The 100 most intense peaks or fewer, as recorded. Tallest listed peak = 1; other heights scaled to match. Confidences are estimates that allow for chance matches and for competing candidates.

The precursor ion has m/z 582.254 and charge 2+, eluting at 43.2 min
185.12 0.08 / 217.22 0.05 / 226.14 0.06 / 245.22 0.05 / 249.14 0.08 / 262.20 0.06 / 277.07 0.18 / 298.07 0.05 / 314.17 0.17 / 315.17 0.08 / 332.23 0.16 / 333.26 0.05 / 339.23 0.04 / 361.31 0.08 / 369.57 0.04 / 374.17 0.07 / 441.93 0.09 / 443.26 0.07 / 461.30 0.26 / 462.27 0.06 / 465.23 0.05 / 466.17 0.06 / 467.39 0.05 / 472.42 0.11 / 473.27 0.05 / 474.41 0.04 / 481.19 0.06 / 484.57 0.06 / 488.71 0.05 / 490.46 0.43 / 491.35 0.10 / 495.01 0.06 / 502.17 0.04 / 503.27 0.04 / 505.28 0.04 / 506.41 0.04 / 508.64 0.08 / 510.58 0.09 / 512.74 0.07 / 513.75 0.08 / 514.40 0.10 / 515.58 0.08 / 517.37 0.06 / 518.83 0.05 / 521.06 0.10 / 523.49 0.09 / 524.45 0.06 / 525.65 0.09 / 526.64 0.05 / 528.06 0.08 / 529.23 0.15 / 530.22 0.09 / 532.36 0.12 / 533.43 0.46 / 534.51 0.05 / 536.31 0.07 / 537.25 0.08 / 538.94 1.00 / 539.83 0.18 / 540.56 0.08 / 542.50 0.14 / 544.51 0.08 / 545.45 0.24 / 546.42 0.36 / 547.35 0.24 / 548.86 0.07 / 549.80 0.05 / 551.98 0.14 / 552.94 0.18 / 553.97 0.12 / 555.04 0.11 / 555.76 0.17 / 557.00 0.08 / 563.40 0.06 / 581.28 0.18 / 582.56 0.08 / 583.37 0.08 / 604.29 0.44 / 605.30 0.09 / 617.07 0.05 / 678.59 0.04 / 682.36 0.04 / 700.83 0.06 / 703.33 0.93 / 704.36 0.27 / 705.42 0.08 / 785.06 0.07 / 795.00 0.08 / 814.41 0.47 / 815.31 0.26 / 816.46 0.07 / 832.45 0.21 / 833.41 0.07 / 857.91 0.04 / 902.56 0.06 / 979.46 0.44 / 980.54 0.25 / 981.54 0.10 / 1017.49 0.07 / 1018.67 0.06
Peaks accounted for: 262.20 y_2 | 361.31 y_3 | 604.29 y_4 | 703.33 y_5 | 832.45 y_6 | 979.46 y_7 | 490.46 y_7++ | 538.94 y_8++ | 185.12 b_2 | 332.23 b_3 | 461.30 b_4 | 902.56 b_7 | 1017.49 b_8 | 245.22 y_2-NH3 | 314.17 b_3-H2O | 443.26 b_4-H2O | 532.36 a_5 | 462.27 b_4 M+1 | 605.30 y_4 M+1 | 704.36 y_5 M+1 | 833.41 y_6 M+1 | 980.54 y_7 M+1
Likeliest peptide: SPFEVY[Phospho]VDK 99%
Modifications: phosphorylation on Y6
Chemical formula: C51H75N10O19P
Explained intensity: 41%
Protein's organism: Homo sapiens

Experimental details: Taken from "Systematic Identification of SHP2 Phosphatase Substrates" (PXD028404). The sample analysed here came from Homo sapiens. Experimental condition: strain: HEK293 SHP2 knockout; material: cells; genotype: SHP2 C459S/D425A substrate-trapping mutant; treatment: EGF; extract: global, PT66 phosphotyrosine antibody and PolyMAC enrichment. Digested with trypsin. For these measurements the instrument was LTQ Orbitrap Velos and fragmentation was done by CID. Fragments were measured at unit resolution, so match them within 0.5 m/z.